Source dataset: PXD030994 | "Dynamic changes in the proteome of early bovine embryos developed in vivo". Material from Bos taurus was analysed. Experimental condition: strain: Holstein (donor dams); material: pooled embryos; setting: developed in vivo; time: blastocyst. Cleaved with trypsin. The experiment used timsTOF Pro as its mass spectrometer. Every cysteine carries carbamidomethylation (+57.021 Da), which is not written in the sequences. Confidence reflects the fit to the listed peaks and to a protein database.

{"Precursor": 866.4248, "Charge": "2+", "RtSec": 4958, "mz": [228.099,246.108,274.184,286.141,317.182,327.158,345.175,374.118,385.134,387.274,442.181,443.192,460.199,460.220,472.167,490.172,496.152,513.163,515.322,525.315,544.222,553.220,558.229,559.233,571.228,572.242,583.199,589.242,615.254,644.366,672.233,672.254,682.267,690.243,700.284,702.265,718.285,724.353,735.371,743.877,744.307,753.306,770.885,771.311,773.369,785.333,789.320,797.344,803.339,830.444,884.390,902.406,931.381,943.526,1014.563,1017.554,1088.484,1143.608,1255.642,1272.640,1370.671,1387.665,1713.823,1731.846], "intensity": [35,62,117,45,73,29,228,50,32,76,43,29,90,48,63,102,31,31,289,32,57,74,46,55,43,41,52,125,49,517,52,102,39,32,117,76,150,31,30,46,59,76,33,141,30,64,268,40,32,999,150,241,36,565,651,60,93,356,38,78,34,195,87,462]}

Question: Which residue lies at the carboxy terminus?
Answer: R, that is, arginine.

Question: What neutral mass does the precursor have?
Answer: It comes to 1730.835 Da, via (m/z − 1.00728) × 2.

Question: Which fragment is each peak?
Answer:
274.184 → y2
387.274 → y3
515.322 → y4
644.366 → y5
830.444 → y6
943.526 → y7
1014.563 → y8
1143.608 → y9
1272.640 → y10
1387.665 → y11
743.877 → y12(2+)
246.108 → b3
345.175 → b4
460.199 → b5
589.242 → b6
718.285 → b7
789.320 → b8
902.406 → b9
1088.484 → b10
1255.642 → y10-17
1370.671 → y11-17
735.371 → y12-17(2+)
770.885 → y13-17(2+)
228.099 → b3-18
327.158 → b4-18
571.228 → b6-18
700.284 → b7-18
771.311 → b8-18
884.390 → b9-18
317.182 → a4
1731.846 → precursor
374.118 → DEE internal

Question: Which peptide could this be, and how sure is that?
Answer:
  SSAVDEEALWEQLVR | almost certain, 99%

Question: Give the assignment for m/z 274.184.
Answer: What appears at m/z 274.184 is y2, namely the last 2 residues (VR), charge 1+.

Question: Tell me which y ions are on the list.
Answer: y2, y3, y4, y5, y6, y7, y8, y9, y10, y11 and y12.

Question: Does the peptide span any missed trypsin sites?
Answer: No site was missed.

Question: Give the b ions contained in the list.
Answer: b3, b4, b5, b6, b7, b8, b9 and b10.